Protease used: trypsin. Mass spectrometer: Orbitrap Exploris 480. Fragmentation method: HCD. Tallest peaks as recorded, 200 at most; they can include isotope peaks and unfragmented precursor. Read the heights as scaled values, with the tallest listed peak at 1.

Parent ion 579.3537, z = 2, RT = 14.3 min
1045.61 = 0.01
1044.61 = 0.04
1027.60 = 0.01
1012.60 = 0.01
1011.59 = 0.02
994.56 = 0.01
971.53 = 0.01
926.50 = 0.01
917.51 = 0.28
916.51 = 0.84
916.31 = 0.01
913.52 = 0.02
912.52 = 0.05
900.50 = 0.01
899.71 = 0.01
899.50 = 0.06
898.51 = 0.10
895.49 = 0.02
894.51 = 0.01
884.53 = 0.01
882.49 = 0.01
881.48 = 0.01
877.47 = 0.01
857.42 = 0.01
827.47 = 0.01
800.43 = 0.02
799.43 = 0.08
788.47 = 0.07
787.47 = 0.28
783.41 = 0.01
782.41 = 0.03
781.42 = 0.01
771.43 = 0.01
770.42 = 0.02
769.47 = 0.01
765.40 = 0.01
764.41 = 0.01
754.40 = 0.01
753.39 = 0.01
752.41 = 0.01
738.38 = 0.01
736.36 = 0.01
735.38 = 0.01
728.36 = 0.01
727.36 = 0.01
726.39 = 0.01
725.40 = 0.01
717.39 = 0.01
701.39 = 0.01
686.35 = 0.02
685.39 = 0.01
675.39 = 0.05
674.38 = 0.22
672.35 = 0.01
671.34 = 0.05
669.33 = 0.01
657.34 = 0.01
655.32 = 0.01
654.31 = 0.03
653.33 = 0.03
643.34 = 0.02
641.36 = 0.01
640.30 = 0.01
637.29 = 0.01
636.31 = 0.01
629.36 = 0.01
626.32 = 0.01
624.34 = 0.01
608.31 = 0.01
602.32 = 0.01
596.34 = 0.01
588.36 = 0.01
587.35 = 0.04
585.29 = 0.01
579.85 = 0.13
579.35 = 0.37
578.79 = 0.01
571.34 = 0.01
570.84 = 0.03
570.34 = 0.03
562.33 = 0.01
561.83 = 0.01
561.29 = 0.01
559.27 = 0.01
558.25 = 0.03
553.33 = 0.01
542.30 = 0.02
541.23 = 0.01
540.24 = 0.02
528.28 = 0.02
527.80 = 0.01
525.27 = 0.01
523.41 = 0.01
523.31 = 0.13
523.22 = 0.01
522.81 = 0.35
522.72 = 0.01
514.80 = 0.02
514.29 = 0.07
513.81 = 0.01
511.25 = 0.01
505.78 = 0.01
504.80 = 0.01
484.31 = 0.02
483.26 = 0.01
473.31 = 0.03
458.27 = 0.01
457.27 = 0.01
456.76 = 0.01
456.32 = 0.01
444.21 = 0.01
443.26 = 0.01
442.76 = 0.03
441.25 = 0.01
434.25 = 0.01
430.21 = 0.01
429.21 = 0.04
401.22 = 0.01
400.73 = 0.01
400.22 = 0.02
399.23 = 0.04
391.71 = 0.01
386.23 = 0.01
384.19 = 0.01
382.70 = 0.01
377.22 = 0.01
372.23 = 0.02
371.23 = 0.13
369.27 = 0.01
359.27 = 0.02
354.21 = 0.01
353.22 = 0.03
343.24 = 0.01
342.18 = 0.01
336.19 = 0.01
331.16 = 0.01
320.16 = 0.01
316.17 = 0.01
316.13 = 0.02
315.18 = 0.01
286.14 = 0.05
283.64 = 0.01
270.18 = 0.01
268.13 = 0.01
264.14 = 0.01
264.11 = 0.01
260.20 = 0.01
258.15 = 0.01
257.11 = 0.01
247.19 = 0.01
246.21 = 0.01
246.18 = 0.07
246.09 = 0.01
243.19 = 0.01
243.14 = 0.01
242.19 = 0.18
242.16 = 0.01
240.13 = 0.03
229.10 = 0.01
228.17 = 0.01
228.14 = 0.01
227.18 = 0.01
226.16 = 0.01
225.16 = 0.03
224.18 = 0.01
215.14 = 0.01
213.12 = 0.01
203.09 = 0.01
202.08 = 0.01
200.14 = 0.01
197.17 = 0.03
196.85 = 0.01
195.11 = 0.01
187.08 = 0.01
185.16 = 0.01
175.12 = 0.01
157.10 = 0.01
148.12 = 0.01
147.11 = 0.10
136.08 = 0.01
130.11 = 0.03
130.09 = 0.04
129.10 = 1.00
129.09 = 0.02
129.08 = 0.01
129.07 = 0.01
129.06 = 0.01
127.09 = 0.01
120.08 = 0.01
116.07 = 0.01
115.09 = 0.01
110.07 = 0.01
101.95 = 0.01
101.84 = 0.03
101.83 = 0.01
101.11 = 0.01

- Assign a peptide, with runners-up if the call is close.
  {"LKELSNNIVK": "99%"}

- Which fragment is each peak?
  immonium K at 101.11; y1-H2O at 129.10; y1-NH3 at 130.09; y1-H2O 13C at 130.11; y1 at 147.11; y1 13C at 148.12; int(NI-CO) at 200.14; int(SN) at 202.08; int(EL-CO) at 215.14; b2-H2O at 224.18; b2-NH3 at 225.16; b2-NH3 13C at 226.16; int(NI) at 228.14; y2-H2O at 228.17; int(NN) at 229.10; int(KE-H2O) at 240.13; b2 at 242.19; int(EL) at 243.14; b2 13C at 243.19; y2 at 246.18; y2 13C at 247.19; int(KE) at 258.15; int(SNN) at 316.13; int(NNI) at 342.18; a3 at 343.24; b3-H2O at 353.22; y3 at 359.27; b3 at 371.23; b3 13C at 372.23; b7-NH3++ at 391.71; b7++ at 400.22; int(LSNN) at 429.21; int(LSNN) 13C at 430.21; int(NNIV) at 441.25; a4 at 456.32; b8++ at 456.76; y4 at 473.31; b4 at 484.31; y9-H2O++ at 513.81; y9-NH3++ at 514.29; y9-NH3++ 13C at 514.80; y9++ at 522.81; y9++ 13C at 523.31; b5-H2O at 553.33; precursor-H2O++ at 570.34; precursor-H2O++ 13C at 570.84; precursor-H2O++ 13C2 at 571.34; precursor++ at 579.35; precursor++ 13C at 579.85; y5 at 587.35; y5 13C at 588.36; y6 at 674.38; y6 13C at 675.39; b6 at 685.39; a7 at 771.43; b7-H2O at 781.42; b7-NH3 at 782.41; b7-NH3 13C at 783.41; y7 at 787.47; y7 13C at 788.47; b7 at 799.43; b7 13C at 800.43; b8-H2O at 894.51; b8-NH3 at 895.49; y8-H2O at 898.51; b8 at 912.52; b8 13C at 913.52; y8 at 916.51; y8 13C at 917.51; b9-NH3 at 994.56; b9 at 1011.59; b9 13C at 1012.60; y9 at 1044.61; y9 13C at 1045.61

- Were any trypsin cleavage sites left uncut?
  Missed sites: 1, after K2.

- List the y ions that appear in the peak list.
  y1, y2, y3, y4, y5, y6, y7, y8 and y9.